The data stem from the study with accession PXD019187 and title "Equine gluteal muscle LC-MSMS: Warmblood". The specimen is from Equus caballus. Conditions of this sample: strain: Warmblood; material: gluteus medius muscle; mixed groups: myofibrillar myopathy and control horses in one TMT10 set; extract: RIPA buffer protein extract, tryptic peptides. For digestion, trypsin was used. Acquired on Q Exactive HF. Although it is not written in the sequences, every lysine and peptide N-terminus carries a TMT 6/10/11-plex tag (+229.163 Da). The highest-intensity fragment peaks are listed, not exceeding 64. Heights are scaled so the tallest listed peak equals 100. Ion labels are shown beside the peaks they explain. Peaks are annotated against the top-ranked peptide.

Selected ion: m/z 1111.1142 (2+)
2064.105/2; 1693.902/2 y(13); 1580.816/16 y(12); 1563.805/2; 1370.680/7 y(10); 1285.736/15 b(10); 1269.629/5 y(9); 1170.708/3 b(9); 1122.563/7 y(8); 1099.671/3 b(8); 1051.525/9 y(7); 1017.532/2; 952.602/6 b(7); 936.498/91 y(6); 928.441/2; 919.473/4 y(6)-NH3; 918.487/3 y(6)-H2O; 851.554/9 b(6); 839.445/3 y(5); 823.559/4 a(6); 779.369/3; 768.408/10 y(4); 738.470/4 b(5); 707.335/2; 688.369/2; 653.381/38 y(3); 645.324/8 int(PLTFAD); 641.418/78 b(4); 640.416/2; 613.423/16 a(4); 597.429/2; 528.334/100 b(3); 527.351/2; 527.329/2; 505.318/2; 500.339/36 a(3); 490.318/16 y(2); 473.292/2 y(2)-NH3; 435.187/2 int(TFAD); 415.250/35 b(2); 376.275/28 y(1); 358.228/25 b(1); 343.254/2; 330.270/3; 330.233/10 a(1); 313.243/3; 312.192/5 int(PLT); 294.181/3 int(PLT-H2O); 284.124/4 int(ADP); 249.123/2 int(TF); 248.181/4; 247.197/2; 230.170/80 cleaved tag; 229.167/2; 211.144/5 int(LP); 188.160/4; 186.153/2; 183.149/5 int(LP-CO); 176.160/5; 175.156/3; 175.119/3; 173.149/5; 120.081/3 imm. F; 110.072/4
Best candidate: QGLLPLTFADPADYNK
Match confidence: 0.99
Competing matches: none
Calculated monoisotopic mass: 2220.2196 Da
Matched intensity: 91%
Backbone bonds with an ion: 15 of 15
Species: Equus caballus
Order not shown by the fragments: none